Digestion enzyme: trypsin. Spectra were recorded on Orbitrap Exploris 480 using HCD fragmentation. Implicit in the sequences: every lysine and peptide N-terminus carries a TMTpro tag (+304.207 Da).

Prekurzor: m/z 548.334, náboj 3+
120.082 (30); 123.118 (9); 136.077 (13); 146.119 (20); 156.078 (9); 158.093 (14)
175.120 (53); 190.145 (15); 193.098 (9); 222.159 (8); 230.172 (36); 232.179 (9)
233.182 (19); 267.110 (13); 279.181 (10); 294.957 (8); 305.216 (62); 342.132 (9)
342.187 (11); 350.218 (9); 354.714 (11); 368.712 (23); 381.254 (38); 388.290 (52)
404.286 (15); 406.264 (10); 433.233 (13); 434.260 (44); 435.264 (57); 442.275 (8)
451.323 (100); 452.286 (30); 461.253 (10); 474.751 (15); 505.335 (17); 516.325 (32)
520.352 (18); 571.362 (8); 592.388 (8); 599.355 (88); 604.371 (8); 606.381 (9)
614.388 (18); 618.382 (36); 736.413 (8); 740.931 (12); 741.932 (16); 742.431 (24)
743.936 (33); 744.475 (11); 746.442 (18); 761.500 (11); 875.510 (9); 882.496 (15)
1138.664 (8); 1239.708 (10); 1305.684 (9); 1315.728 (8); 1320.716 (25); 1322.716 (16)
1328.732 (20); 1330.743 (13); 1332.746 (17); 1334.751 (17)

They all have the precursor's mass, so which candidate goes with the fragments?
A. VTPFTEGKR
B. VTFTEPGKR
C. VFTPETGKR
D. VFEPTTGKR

Best fit: B
Matched b and y ions stand at 5 for A, 8 for B, 3 for C and 3 for D.

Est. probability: 95%
Assigned peaks: 175.12: y1, 761.50: y4, 381.25: y4++, 1138.66: y7, 1239.71: y8, 404.29: b1, 505.34: b2, 882.50: b5, 158.09: y1-NH3, 744.48: y4-NH3, 120.08: immonium F, 305.22: intact tag